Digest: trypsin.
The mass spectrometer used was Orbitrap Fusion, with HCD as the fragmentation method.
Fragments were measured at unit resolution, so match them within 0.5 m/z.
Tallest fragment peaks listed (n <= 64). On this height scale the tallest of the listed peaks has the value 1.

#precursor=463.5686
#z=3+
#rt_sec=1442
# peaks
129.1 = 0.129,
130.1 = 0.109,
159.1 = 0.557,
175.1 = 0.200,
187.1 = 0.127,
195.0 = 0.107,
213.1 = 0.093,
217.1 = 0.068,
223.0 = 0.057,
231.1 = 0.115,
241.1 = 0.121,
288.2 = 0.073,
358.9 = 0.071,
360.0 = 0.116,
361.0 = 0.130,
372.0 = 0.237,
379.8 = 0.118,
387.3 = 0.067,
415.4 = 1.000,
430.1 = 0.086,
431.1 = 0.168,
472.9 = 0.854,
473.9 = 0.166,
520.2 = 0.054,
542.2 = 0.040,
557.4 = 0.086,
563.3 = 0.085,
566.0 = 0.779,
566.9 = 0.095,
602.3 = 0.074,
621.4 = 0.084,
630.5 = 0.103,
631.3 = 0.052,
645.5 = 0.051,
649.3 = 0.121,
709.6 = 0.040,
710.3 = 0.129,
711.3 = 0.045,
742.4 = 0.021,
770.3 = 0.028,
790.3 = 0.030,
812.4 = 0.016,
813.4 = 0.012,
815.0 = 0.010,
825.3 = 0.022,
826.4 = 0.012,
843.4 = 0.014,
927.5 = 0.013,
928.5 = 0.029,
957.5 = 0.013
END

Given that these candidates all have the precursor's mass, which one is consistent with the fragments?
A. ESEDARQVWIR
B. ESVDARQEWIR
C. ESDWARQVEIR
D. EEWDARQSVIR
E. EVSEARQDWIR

D. Matched b and y ions: 6 for A, 6 for B, 4 for C, 11 for D and 6 for E.

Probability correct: 0.99
Peak assignments: 159.1 imm(W); 175.1 y1; 231.1 a2; 241.1 b2-18; 288.2 y2; 379.8 y6^2+; 387.3 y3; 415.4 y7^2+; 472.9 y8^2+; 566.0 y9^2+; 602.3 y5; 621.4 y10-18^2+; 630.5 y10^2+; 770.3 b6-17